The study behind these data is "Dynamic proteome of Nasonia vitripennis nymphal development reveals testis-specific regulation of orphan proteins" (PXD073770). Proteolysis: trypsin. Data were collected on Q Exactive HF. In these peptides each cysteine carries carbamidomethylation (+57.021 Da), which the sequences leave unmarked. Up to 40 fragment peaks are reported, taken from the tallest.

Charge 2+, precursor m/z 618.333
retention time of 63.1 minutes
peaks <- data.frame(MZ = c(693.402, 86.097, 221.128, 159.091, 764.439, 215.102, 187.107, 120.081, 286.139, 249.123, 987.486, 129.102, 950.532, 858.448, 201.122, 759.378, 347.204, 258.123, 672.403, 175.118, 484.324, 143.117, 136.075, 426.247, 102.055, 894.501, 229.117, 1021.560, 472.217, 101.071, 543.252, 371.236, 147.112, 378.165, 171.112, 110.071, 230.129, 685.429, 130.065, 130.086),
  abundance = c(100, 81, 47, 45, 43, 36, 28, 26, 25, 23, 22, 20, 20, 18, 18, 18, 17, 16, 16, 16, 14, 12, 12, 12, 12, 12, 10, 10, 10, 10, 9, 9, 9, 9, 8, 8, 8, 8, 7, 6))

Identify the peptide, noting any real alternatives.
DVAWAPAVGPPR 0.99

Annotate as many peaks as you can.
ion	m/z
internal-VA-CO	143.117
imm(W)	159.091
internal-VA	171.112
y1	175.118
a2	187.107
b2	215.102
internal-AW-CO	230.129
internal-AW	258.123
b3	286.139
y7^2	347.204
y4	426.247
b4	472.217
b5	543.252
y7	693.402
y8	764.439
y10	1021.560

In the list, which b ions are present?
b2, b3, b4 and b5.

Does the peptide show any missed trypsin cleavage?
The peptide contains none.

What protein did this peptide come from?
Protein SEC13 homolog (100115052, A0A7M7G1W8), residues 212 to 223.